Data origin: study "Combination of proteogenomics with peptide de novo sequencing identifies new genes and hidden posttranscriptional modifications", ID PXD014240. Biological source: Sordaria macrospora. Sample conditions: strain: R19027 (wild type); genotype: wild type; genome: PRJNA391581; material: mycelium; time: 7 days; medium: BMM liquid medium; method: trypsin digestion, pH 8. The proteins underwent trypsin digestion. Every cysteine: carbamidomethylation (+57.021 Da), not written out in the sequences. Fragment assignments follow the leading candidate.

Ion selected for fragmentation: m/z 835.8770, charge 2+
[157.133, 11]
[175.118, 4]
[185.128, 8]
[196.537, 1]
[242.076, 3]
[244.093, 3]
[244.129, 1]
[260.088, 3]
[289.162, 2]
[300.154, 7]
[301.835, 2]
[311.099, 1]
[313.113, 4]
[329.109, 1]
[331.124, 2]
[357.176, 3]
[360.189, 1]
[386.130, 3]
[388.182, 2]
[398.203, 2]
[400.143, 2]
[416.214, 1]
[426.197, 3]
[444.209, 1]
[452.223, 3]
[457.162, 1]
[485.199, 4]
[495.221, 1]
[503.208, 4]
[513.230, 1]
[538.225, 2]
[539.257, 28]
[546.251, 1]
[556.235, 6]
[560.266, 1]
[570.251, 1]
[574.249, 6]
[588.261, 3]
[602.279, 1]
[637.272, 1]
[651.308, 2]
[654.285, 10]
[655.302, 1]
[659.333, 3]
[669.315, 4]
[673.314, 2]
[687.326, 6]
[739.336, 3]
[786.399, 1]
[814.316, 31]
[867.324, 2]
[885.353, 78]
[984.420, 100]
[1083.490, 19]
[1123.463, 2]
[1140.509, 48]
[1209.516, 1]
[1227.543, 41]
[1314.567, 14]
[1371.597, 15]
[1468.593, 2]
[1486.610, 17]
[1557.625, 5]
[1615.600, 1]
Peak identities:
y1 175.12
y2 289.16
y3 452.22
y4 539.26
y5 654.29
y6 814.32
y7 885.35
y8 984.42
y9 1083.49
y10 1140.51
y11 1227.54
y12 1314.57
y13 1371.60
y14 1486.61
b2 185.13
b3 300.15
b4 357.18
b5 444.21
b7 588.26
b8 687.33
b9 786.40
b5-H2O 426.20
b6-H2O 513.23
b7-H2O 570.25
b8-H2O 669.32
a2 157.13
a5 416.21
a7 560.27
a8 659.33
DGS-H2O internal 242.08
ADG internal 244.09
SGV internal 244.13
DGS internal 260.09
ADGS internal 331.12
Top candidate: IADGSSGVVACDSYNR
Chance of being right: 0.99
Calculated monoisotopic mass: 1669.7366 Da
Bonds covered: 14 of 15
Observed mass: 1669.739 Da